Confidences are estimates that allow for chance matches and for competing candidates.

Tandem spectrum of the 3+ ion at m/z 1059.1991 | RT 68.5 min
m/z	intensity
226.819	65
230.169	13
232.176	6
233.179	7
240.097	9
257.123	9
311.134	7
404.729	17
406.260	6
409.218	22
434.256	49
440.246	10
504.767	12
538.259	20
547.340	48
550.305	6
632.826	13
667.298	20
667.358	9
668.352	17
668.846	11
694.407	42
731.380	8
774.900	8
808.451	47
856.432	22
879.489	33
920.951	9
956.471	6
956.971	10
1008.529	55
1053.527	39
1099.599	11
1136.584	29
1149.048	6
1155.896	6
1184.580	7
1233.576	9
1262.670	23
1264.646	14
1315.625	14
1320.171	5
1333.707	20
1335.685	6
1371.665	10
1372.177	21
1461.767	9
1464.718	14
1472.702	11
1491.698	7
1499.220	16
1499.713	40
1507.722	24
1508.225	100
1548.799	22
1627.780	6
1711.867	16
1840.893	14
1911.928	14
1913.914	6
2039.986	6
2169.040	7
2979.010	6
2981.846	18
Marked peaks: 409.218 [y(3)]; 538.259 [y(4)]; 667.298 [y(5)]; 1099.599 [y(6)]; 550.305 [y(6)++]; 1262.670 [y(7)]; 1333.707 [y(8)]; 667.358 [y(8)++]; 1461.767 [y(9)]; 731.380 [y(9)++]; 1548.799 [y(10)]; 774.900 [y(10)++]; 1711.867 [y(11)]; 856.432 [y(11)++]; 1840.893 [y(12)]; 920.951 [y(12)++]; 1911.928 [y(13)]; 956.471 [y(13)++]; 2039.986 [y(14)]; 1149.048 [y(16)++]; 1184.580 [y(17)++]; 1371.665 [y(20)++]; 434.256 [b(1)]; 547.340 [b(2)]; 694.407 [b(3)]; 808.451 [b(4)]; 879.489 [b(5)]; 1008.529 [b(6)]; 1136.584 [b(7)]; 1264.646 [b(8)]; 1335.685 [b(9)]; 1464.718 [b(10)]; 1627.780 [b(11)]; 1913.914 [b(14)]; 406.260 [a(1)]; 1053.527 [parent-NH3+++]; 257.123 [int. QQ]; 956.971 [y(13)++ iso1]; 1372.177 [y(20)++ iso1]
Shortlist:
1. [TMTpro]-ELFNAEQQAEYSQAYK[TMTpro]EEYAR (secure)
Chemical formula: C129[13C]14H213N31[15N]4O46 | Matched intensity: 62% | Bond coverage: 18 of 20 | Protein's organism: Bdellovibrio bacteriovorus | Precursor neutral mass: 3174.575 Da

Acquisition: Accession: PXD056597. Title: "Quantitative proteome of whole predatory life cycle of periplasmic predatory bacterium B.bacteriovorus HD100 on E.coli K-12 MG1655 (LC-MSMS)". Material from Bdellovibrio bacteriovorus HD100 was analysed. Experimental condition: strain: HD100 and K-12 MG1655; material: cell pellet; genotype: wild type; medium: Ca/HEPES buffer. The protease here was trypsin. Instrument | Orbitrap Fusion Lumos.